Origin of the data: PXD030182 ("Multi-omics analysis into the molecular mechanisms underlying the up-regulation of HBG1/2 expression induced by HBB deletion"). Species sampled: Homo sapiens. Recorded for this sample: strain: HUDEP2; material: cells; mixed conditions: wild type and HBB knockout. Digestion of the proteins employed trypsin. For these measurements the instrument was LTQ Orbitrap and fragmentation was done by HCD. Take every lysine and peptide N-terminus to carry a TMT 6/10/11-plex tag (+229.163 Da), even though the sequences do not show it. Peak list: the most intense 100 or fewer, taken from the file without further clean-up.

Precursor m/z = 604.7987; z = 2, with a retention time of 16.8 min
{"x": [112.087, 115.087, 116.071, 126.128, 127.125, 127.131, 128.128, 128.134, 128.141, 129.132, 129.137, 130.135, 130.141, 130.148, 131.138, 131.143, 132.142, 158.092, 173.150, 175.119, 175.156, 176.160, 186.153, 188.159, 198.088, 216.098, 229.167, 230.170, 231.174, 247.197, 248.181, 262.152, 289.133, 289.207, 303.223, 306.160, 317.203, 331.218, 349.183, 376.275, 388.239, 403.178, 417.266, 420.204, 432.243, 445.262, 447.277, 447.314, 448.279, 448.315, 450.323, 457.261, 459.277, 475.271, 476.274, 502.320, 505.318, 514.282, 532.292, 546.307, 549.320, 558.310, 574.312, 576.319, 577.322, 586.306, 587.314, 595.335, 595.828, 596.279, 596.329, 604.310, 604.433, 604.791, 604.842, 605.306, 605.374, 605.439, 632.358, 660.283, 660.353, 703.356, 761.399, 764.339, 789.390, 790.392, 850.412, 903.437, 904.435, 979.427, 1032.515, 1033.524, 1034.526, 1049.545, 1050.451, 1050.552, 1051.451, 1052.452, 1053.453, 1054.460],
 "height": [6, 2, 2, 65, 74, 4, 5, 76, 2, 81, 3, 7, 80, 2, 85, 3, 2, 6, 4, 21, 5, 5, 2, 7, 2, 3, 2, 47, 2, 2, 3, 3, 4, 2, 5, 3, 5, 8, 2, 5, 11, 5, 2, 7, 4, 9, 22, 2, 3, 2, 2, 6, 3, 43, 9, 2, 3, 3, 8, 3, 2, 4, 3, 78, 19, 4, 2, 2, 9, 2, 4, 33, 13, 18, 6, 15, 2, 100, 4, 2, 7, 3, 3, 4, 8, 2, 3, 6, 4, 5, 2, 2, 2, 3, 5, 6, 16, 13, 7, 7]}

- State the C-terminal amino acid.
  Arginine, i.e. R.

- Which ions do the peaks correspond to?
  y1 (175.12); y2 (306.16); y3 (420.20); y6 (764.34); b1 (317.20); b2 (445.26); b3 (532.29); b4 (660.35); b5 (789.39); b6 (903.44); y1-NH3 (158.09); y2-NH3 (289.13); y3-NH3 (403.18); y5-NH3 (660.28); b3-H2O (514.28); a1 (289.21); a2 (417.27); a4 (632.36); a5 (761.40); imm R-NH3 (112.09); intact tag (230.17); reporter (126.13); reporter (127.13); reporter (127.13); reporter (128.13); reporter (128.13); reporter (128.14); reporter (129.13); reporter (129.14); reporter (130.14); reporter (130.14); reporter (130.15); reporter (131.14); reporter (131.14); reporter iso1 (132.14); intact tag iso1 (231.17); b5 iso1 (790.39); b6 iso1 (904.44)

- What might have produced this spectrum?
  SQSQENMR
Certainty: firm

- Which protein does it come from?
  Synaptojanin-1 (SYNJ1, O43426), residues 1383 to 1390.

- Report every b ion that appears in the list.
  b1, b2, b3, b4, b5 and b6.

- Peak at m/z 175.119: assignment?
  m/z 175.119 is identified as y1, representing the last residue (R), charge 1+.

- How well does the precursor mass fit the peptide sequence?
  From the calculated m/z, 604.7982, an error of +0.8 ppm follows.